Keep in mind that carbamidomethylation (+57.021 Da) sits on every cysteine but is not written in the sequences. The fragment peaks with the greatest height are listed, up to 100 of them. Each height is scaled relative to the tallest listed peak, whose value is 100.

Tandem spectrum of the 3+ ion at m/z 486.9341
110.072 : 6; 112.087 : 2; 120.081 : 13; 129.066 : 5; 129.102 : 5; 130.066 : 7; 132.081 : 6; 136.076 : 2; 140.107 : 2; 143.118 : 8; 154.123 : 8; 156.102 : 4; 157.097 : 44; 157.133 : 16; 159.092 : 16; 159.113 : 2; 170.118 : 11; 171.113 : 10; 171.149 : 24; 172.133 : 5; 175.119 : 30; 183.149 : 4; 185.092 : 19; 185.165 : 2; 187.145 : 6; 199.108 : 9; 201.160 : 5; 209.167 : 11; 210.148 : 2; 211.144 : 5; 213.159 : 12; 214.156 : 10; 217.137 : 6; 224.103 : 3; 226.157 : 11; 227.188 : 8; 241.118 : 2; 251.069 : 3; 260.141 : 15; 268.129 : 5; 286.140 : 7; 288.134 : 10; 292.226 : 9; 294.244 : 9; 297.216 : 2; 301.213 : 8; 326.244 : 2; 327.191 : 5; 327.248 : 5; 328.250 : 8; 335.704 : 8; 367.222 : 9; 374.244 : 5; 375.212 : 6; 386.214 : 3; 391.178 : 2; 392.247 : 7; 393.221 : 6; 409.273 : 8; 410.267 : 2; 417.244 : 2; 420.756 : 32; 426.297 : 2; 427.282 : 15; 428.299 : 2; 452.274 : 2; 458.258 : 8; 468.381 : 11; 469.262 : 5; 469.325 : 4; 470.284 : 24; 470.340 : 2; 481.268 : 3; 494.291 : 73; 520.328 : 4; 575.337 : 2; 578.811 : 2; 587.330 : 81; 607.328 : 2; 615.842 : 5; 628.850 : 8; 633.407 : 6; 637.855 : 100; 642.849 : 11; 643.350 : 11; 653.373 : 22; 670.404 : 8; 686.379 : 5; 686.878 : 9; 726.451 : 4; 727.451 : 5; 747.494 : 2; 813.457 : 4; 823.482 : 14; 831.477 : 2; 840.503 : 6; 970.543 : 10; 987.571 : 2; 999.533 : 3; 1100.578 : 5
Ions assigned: 175.119 is y1, 417.244 is y3, 670.404 is y5, 335.704 is y5++, 392.247 is y6++, 840.503 is y7, 420.756 is y7++, 987.571 is y8, 494.291 is y8++, 587.330 is y9++, 637.855 is y10++, 686.379 is y11++, 185.092 is b2, 286.140 is b3, 653.373 is y5-NH3, 327.191 is y5-NH3++, 823.482 is y7-NH3, 970.543 is y8-NH3, 578.811 is y9-NH3++, 628.850 is y10-H2O++, 268.129 is b3-H2O, 157.097 is a2, 143.118 is internal-GI-CO, 171.113 is internal-GI, 183.149 is internal-IP-CO, 199.108 is internal-PT, 211.144 is internal-IP, 260.141 is internal-TW-CO, 288.134 is internal-TW, 391.178 is internal-WFG, 112.087 is imm. R-NH3, 120.081 is imm. F, 159.092 is imm. W, 686.878 is y11++ iso1
Top candidate: SPTWFGIPRLER (confidence 0.99)
Mods: none | Calculated mass: 1457.7779 Da | Matched intensity: 59% | Bond coverage: 9 of 11 | Protein: General transcription factor II-I (GTF2I, P78347) | Organism: Homo sapiens | Precursor neutral mass: 1457.780 Da | Order taken from the database: P8-R9, L10-E11

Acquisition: In terms of species, the sample is from Homo sapiens. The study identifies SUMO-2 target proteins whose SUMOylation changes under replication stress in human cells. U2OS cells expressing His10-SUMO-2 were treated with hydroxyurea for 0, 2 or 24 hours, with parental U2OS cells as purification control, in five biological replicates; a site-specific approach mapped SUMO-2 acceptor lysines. The sample: strain: U2OS; treatment: hydroxyurea; time: 2 h; extract: His10-SUMO-2 conjugate purification (denaturing). The protease used was trypsin. Which fragmentation method? HCD.